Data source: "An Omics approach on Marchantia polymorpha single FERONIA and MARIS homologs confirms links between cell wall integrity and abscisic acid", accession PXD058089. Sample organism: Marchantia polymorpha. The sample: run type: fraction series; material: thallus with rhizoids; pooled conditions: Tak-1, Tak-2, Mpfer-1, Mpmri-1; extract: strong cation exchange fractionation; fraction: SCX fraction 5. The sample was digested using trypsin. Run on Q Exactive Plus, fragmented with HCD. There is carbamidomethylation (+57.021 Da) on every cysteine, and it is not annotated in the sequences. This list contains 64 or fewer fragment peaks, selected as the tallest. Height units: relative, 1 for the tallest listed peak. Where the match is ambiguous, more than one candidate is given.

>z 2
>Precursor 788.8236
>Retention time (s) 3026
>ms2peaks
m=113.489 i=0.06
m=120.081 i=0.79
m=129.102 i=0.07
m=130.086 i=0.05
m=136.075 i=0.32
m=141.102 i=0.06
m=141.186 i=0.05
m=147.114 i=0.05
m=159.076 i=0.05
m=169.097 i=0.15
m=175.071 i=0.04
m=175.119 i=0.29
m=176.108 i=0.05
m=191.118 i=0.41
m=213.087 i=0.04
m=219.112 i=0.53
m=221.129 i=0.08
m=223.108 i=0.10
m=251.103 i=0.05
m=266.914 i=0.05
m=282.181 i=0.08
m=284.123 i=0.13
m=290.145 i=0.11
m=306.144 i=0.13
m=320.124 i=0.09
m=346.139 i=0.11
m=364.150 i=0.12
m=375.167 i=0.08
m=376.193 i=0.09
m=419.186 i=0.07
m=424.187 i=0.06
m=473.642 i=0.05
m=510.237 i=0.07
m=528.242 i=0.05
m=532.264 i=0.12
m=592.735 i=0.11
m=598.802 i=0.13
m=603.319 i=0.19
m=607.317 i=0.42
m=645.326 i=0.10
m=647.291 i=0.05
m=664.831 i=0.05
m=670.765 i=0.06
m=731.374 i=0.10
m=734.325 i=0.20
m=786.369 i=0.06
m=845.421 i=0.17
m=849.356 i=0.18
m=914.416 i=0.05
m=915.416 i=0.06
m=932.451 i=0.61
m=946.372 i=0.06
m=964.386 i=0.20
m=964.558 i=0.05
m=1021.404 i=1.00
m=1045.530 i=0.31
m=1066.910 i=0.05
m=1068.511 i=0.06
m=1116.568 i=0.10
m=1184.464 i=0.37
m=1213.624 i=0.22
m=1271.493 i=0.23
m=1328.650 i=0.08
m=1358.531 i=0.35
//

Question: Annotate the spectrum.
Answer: y1 (175.119) | y2 (290.145) | y3 (419.186) | y4 (532.264) | y5 (647.291) | y6 (734.325) | y7 (849.356) | y8 (964.386) | y9 (1021.404) | y10 (1184.464) | y10 2+ (592.735) | y11 (1271.493) | y12 (1358.531) | b2 (219.112) | b3 (306.144) | y8-H2O (946.372) | y12-H2O 2+ (670.765) | b4-H2O (375.167) | a2 (191.118) | AS internal (159.076) | SS internal (175.071) | SY-CO internal (223.108) | SY internal (251.103) | immonium F (120.081) | immonium Y (136.075)

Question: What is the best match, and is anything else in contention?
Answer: FASSYGDDSDLEDR
P(correct): 99%
Likely co-fragmented peptide: FTDPALSNQGAVNSR [z=2] - b3 (364.150) | y3 (376.193) | y6 (603.319) | b6 (645.326) | y7 (731.374) | y8 (845.421) | y9 (932.451) | y10 (1045.530) | y11 (1116.568) | y12 (1213.624) | y13 (1328.650)